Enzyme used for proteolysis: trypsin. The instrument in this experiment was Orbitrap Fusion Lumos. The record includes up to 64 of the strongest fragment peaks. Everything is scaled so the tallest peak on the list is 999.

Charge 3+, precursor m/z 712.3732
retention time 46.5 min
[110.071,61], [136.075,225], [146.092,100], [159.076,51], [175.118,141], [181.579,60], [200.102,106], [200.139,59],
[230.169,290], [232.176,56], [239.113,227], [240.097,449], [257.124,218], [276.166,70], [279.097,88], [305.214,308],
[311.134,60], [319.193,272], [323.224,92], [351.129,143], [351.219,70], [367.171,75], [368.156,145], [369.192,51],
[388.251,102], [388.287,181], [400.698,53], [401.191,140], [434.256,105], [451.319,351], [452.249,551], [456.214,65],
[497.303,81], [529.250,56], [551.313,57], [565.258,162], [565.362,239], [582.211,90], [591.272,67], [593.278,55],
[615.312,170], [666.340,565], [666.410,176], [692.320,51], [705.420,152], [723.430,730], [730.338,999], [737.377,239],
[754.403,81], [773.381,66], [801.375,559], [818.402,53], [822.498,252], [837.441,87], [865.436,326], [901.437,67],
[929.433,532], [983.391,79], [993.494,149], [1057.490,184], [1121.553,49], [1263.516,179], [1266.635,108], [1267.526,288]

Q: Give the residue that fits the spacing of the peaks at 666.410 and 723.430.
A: The spacing of 57.020 matches glycine (G), whose residue mass is 57.021.

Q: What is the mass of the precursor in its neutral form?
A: 2134.098 Da; that is (m/z − 1.00728) times 3.

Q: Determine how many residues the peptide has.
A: Length: 13 residues.

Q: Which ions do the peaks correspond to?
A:
451.319	y(1)+
565.362	y(2)+
666.410	y(3)+
723.430	y(4)+
822.498	y(5)+
452.249	b(1)+
615.312	b(2)+
730.338	b(3)+
801.375	b(4)+
929.433	b(5)+
1057.490	b(6)+
705.420	y(4)-H2O+
551.313	b(2)-CH4SO+
666.340	b(3)-CH4SO+
737.377	b(4)-CH4SO+
865.436	b(5)-CH4SO+
993.494	b(6)-CH4SO+
1121.553	b(7)-CH4SO+
773.381	a(4)+
901.437	a(5)+
159.076	int(GT)
200.102	int(AQ)
257.124	int(QQ)
279.097	int(YD)
136.075	imm(Y)
305.214	whole tag

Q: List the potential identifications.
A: [TMTpro]-M[Oxidation]YDAQQQQVGTNK[TMTpro]
Probability correct: 0.99

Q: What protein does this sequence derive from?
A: Prolow-density lipoprotein receptor-related protein 1 (Lrp1, Q91ZX7), residues 795 to 807.

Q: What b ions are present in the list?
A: b1, b2, b3, b4, b5 and b6.

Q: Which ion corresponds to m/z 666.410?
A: mz=666.410; ion=y(3)+; description=the last 3 residues (TNK), charge 1+